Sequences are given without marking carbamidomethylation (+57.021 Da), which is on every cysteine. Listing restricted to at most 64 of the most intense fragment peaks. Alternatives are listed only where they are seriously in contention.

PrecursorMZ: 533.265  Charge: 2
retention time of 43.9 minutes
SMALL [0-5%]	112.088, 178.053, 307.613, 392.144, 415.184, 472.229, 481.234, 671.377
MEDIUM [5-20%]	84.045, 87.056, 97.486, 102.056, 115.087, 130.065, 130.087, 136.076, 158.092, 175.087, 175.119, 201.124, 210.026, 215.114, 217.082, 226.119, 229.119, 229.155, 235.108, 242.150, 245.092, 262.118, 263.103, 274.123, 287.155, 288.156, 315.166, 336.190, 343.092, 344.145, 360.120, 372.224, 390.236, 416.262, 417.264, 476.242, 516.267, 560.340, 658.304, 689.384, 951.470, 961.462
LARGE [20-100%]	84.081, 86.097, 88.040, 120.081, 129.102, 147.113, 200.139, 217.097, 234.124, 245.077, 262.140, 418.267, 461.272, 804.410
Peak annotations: 147.113 = y1, 262.140 = y2, 390.236 = y3, 461.272 = y4, 560.340 = y5, 689.384 = y6, 804.410 = y7, 951.470 = y8, 476.242 = y8^2+, 262.118 = b2, 129.102 = y1-H2O, 130.087 = y1-NH3, 372.224 = y3-H2O, 671.377 = y6-H2O, 336.190 = y6-H2O^2+, 245.092 = b2-NH3, 360.120 = b3-NH3, 87.056 = a1, 234.124 = a2, 200.139 = int(AK), 201.124 = int(EV-CO), 217.082 = int(DE-CO), 229.119 = int(EV), 235.108 = int(FD-CO), 245.077 = int(DE), 263.103 = int(FD), 315.166 = int(AKD), 344.145 = int(DEV), 392.144 = int(FDE), 415.184 = int(DEVA), 84.045 = imm. E-H2O, 84.081 = imm. K-NH3, 88.040 = imm. D, 102.056 = imm. E, 120.081 = imm. F
Assignment: NFDEVAKDK
Confidence in the match: very high
Alternatives: n/a
Molecular formula: C46H72N12O17
Share of listed intensity explained: 71%
Backbone bonds with an ion: 8 of 8
Observed mass: 1064.515 Da
Residues the ladder does not order: none

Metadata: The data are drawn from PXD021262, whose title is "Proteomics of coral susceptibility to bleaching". Protein digestion was performed with trypsin. The peptide ions were fragmented by HCD; the mass spectrometer was Q Exactive.